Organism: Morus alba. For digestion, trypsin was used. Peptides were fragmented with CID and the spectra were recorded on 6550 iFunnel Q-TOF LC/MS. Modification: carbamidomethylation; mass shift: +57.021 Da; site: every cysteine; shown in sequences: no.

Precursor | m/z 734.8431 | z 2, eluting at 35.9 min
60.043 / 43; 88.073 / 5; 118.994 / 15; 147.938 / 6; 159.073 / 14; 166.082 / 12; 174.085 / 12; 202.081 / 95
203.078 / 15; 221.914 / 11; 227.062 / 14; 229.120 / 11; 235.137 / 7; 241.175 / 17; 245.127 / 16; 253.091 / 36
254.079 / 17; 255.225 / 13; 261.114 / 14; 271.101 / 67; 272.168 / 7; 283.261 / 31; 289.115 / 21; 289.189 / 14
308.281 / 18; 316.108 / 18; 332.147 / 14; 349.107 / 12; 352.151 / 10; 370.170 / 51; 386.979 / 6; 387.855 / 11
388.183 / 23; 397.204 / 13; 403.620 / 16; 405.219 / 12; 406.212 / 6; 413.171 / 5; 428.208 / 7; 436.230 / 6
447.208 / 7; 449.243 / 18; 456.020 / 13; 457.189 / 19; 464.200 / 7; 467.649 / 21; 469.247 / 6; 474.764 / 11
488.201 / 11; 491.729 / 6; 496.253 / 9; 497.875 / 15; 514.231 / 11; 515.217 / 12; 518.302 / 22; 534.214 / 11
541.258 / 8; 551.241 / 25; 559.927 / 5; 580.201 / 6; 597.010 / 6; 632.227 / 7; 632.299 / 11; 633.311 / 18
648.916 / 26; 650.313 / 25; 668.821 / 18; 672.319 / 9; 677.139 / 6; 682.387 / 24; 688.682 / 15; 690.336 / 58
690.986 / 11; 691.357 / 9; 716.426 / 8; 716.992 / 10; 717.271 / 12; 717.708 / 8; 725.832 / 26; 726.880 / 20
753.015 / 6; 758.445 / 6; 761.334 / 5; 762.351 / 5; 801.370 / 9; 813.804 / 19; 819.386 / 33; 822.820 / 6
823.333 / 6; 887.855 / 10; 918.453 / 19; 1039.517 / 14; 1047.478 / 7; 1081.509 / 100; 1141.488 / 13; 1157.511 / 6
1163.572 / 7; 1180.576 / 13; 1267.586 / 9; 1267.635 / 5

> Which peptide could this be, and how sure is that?
NSSVYVEGDIETR (confidence 0.90)

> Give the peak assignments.
1081.509 is y9 | 202.081 is b2 | 271.101 is b3-H2O | 690.336 is y6 | 370.170 is b4-H2O | 60.043 is Imm-S | 819.386 is y7 | 725.832 is prec-H2O++ | 650.313 is b6 | 551.241 is b5 | 388.183 is b4 | 518.302 is y4 | 289.115 is b3 | 918.453 is y8 | 668.821 is y12-H2O++ | 633.311 is y5 | 1180.576 is y10 | 174.085 is a2 | 632.299 is b6-H2O | 534.214 is b5-NH3 | 801.370 is y7-H2O | 672.319 is y6-H2O | 541.258 is y9++ | 1163.572 is y10-NH3 | 1047.478 is b10-NH3 | 1267.635 is y11 | 761.334 is b7-H2O